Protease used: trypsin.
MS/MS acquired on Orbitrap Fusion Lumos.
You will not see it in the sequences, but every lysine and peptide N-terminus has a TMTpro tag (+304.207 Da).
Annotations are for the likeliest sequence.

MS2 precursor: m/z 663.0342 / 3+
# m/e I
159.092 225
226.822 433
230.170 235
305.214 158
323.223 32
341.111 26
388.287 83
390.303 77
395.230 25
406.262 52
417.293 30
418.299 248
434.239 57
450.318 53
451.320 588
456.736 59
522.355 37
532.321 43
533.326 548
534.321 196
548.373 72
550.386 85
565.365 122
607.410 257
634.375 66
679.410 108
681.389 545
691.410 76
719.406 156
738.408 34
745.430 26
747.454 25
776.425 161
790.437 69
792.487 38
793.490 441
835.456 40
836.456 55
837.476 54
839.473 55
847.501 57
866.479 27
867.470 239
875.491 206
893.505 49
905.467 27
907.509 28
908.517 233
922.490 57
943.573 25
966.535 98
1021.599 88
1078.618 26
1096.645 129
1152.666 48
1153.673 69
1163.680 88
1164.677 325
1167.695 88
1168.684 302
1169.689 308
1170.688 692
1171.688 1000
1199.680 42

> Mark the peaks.
451.320: y1 +K | 565.365: y2 +N | 679.410: y3 +N | 922.490: y5 +DQ | 406.262: b1 +T | 534.321: b2 +Q | 681.389: b3 +F | 867.470: b4 +W | 966.535: b5 +V | 790.437: y4-NH3 | 905.467: y5-NH3 | 839.473: a4 | 159.092: imm(W) | 305.214: whole tag

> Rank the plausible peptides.
TQFWVVDQNNK
Match probability: 99%
Next best: nothing close